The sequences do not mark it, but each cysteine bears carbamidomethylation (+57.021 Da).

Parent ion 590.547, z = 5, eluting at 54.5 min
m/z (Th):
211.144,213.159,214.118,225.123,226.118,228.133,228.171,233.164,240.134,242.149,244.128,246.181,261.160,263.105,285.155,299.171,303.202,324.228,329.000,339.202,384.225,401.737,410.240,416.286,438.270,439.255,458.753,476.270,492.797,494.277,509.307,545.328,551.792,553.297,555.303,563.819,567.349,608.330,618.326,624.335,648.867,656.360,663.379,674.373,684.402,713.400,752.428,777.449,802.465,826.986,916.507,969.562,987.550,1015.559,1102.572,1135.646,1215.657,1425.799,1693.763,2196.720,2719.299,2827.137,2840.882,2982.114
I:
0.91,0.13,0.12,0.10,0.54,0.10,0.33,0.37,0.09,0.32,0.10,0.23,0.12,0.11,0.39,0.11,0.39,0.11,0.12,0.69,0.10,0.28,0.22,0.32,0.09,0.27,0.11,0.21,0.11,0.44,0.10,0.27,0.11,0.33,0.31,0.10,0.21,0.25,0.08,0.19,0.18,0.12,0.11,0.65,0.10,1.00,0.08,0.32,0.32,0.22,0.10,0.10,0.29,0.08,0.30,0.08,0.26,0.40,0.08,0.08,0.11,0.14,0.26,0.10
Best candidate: APIQVDKFIANVVKPILDANKEELGVK - secure
Calculated monoisotopic mass: 2947.6746 Da
Cleavages seen: 17 of 26
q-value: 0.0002
Organism: Roseburia intestinalis
Neutral mass: 2947.699 Da
Order not fixed by the main ion series: A1-Q4, F8-V12, P15-I16, V26-K27
Annotated peaks: 211.14 is int. PI, 214.12 is int. NV, 228.13 is int. QV, 228.17 is y2-H2O, 233.16 is int. FI-CO, 242.15 is int. IQ, 244.13 is int. DK, 246.18 is y2, 261.16 is int. FI, 285.16 is int. ANV, 299.17 is int. IAN, 303.20 is y3, 324.23 is int. PIL, 339.20 is int. PIQ, 384.23 is int. ANVV, 401.74 is y7^2, 410.24 is b4, 416.29 is y4, 438.27 is int. PIQV, 439.26 is int. PILD, 458.75 is y8^2, 494.28 is y9^2, 509.31 is b5, 545.33 is y5, 551.79 is y10^2, 553.30 is int. PIQVD, 608.33 is y11^2, 624.34 is b6, 648.87 is b12^2, 656.36 is y6-H2O, 674.37 is y6, 713.40 is y13^2, 752.43 is b7, 777.45 is y14^2, 802.47 is y7, 826.99 is y15^2, 916.51 is y8, 987.55 is y9, 1102.57 is y10, 1215.66 is y11, 1425.80 is y13

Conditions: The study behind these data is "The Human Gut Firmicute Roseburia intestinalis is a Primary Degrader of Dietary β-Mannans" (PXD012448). The origin of the sample is Roseburia intestinalis L1-82. Conditions of this sample: strain: L1-82; genome: PRJNA30005; medium: YCFA with 0.5% acetylated galactoglucomannan; time: mid-exponential phase. The digestion used trypsin. Spectra were acquired by HCD fragmentation; the instrument was Q Exactive.